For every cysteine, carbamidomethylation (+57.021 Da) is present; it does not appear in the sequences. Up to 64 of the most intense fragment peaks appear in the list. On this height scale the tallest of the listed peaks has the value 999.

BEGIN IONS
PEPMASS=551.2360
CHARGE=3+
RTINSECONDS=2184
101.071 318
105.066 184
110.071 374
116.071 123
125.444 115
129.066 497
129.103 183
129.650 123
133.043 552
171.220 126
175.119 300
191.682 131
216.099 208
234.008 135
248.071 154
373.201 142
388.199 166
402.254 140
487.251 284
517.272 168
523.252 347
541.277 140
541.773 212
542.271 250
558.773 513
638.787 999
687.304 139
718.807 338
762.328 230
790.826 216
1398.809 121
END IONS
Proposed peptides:
  AGSCCAGQDIDDARR	99%
Modified residues: only the fixed ones
Formula: C61H102N24O26S2
Calculated monoisotopic mass: 1650.6839 Da
Error: +1.4 ppm
Intensity explained: 62%
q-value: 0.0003
Residues the ladder does not order: G7-D9, I10-D12, A13-R14
Assigned peaks:
ion	m/z
a2	101.07
b2	129.07
imm(C(cam))	133.04
y1	175.12
b3	216.10
int. SC	248.07
y6++	373.20
y3	402.25
y9++	523.25
y10++	558.77
y11++	638.79
y12++	718.81
y13++	762.33
y14++	790.83

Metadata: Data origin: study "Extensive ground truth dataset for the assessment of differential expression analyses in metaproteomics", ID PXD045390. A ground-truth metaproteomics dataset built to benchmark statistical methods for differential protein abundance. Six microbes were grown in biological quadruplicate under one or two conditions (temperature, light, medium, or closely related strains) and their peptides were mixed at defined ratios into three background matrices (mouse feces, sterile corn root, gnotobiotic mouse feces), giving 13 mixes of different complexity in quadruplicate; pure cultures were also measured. The proteins had been digested by trypsin. The fragmentation method was HCD, and the measurements were made on Orbitrap Exploris 480.